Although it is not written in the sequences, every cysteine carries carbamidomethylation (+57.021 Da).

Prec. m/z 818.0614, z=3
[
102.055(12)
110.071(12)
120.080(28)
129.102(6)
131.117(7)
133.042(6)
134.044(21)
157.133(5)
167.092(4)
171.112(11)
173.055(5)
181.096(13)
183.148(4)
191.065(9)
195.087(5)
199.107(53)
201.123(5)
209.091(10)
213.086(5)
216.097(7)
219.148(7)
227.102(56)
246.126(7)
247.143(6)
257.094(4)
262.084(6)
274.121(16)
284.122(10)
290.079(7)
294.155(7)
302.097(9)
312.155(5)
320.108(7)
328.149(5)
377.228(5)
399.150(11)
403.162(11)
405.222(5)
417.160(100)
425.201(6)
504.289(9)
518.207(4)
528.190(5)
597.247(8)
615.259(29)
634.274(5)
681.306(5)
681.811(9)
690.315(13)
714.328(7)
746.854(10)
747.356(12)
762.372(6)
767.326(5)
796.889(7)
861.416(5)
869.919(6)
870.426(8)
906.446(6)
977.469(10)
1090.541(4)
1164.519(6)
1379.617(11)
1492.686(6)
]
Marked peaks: y1 +D at 134.044 | y2 +G at 191.065 | y3 +E at 320.108 | y4 +P at 417.160 | y5 +T at 518.207 | y6 +P at 615.259 | y7 +V at 714.328 | b2 +IC at 274.121 | b3 +E at 403.162 | b8 at 906.446 | b10 +EE at 1164.519 | b12 +TN at 1379.617 | b12²⁺ at 690.315 | b13²⁺ +I at 746.854 | b15²⁺ +VF at 869.919 | y2-H2O at 173.055 | y3-H2O at 302.097 | y4-H2O at 399.150 | y6-H2O at 597.247 | b12-H2O²⁺ at 681.306 | b15-NH3²⁺ at 861.416 | a2 at 246.126 | int(GH-CO) at 167.092 | int(IG) at 171.112 | int(PT-H2O) at 181.096 | int(GH) at 195.087 | int(PT) at 199.107 | int(EP-H2O) at 209.091 | int(TN) at 216.097 | int(VF-CO) at 219.148 | int(EP) at 227.102 | int(VF) at 247.143 | int(CE-CO) at 262.084 | int(PEG) at 284.122 | int(CE) at 290.079 | int(GHV) at 294.155 | int(TPE) at 328.149 | int(PIGH) at 405.222 | int(PTPE) at 425.201 | int(PIGHV) at 504.289 | immonium E at 102.055 | immonium H at 110.071 | immonium F at 120.080 | immonium C(cam) at 133.042 | b13²⁺ isotope at 747.356 | b15²⁺ isotope at 870.426
Possible sequences: {"ICEPIGHVEETNIVFVPTPEGD": "high"}
Modifications: only the fixed ones
Calculated mass: 2451.1628 Da
Precursor error: -0.2 ppm
Matched intensity: 86%
Source protein: Bm7347, isoform d (Bm7347, A0A1I9G8I0)
Location: 283-304
Species: Brugia malayi
Peptide ends: one end was not made by the enzyme

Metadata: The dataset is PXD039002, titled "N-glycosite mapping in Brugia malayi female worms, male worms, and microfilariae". Sample organism: Brugia malayi. Sample conditions: material: whole worms; time: adult male; treatment: PNGase F deglycosylation in 18O water; extract: total tryptic peptides (no enrichment). Digestion was done with trypsin. Instrument = Q Exactive.